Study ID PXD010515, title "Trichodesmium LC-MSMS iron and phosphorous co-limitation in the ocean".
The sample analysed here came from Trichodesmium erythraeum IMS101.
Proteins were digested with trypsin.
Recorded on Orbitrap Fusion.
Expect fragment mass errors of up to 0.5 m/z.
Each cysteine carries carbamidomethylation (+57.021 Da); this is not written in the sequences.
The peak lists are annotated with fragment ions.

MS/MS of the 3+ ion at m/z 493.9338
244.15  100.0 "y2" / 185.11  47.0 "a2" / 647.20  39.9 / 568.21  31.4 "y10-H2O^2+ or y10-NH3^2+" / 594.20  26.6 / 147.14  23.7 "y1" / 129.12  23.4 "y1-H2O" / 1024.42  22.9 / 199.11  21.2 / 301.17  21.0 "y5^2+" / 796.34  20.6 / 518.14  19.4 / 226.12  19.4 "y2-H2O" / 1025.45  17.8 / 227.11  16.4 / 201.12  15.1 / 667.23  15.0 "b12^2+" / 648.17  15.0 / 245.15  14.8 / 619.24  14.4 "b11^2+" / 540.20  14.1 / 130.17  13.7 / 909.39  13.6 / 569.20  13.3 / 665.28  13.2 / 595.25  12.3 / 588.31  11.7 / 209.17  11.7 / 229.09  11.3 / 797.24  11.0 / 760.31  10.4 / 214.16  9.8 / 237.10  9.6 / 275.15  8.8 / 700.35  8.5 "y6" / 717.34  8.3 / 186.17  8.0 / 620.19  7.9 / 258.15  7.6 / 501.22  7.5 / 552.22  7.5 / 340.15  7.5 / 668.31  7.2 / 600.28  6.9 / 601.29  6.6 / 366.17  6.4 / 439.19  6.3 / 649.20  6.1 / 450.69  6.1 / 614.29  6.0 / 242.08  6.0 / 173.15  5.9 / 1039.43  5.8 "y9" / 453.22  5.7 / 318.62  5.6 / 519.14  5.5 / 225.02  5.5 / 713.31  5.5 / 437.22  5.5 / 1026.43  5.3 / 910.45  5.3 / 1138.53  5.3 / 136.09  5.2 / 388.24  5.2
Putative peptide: VIDLMAHVELDPK
Est. probability: 99%
PTMs: none; Formula: C66H110N16O20S; Mass error: -0.5 ppm; Share of listed intensity explained: 35%; Bonds covered: 5 of 12; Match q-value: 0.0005; Observed mass: 1478.780 Da; Order not fixed by the main ion series: V1-L4, M5-H7, E9-D11